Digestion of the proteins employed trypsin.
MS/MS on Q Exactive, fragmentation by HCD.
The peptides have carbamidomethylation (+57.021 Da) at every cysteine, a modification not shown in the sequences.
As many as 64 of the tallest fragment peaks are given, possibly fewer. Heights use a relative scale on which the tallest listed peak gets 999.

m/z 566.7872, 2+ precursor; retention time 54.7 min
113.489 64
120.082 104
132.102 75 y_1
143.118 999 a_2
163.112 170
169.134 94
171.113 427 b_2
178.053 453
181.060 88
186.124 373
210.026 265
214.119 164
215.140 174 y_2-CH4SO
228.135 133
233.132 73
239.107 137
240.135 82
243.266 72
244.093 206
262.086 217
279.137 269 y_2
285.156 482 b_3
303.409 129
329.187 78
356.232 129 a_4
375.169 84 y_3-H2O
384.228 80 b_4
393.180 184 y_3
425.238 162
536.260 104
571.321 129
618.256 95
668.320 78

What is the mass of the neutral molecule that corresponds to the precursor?
1131.560 Da. Working: subtract the proton mass 1.00728 from the m/z, then multiply by 2.

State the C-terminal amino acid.
Leucine or isoleucine, L/I.

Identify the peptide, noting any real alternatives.
GLNVDQLNM[Oxidation]L [99%]

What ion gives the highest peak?
It is a_2 at m/z 143.118: the first 2 residues (GL), charge 1+, minus CO.

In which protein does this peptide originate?
Signal transducer and activator of transcription 1-alpha/beta (STAT1, P42224), residues 513 to 522.

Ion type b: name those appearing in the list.
b2, b3 and b4.